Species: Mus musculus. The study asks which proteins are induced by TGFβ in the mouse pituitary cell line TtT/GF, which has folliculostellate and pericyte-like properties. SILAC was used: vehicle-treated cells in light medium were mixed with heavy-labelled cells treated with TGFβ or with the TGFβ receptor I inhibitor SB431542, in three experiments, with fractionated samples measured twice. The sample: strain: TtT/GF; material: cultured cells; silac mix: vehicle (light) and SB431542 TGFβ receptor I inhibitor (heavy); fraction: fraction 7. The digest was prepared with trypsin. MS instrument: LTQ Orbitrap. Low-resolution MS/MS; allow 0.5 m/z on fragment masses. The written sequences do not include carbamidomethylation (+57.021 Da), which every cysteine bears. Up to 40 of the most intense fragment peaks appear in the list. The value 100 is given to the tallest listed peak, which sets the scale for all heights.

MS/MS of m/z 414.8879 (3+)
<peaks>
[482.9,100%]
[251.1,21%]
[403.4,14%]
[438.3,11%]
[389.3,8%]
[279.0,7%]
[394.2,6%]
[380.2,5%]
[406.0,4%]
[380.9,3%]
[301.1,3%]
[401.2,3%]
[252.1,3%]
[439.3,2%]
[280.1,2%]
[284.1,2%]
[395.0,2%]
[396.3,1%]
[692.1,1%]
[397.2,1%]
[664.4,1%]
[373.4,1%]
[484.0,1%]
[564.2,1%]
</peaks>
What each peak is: 438.3 [y4], 664.4 [y6], 401.2 [y7++], 482.9 [y8++], 279.0 [b2], 403.4 [b6++], 394.2 [b6-H2O++], 251.1 [a2 or y2-NH3], 439.3 [y4 13C]
Best candidate: DYYHILGIDK[+6.0201]
Probability: 0.99
Modified residues: a heavy SILAC label on K10
Formula: C52[13C]6H85N13O17
Monoisotopic mass: 1241.6388 Da
Intensity explained: 81%
Bonds covered: 4 of 9
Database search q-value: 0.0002
Protein match: DnaJ homolog subfamily B member 4 (Dnajb4, Q9D832)
Location: 4-13
Measured neutral mass: 1241.642 Da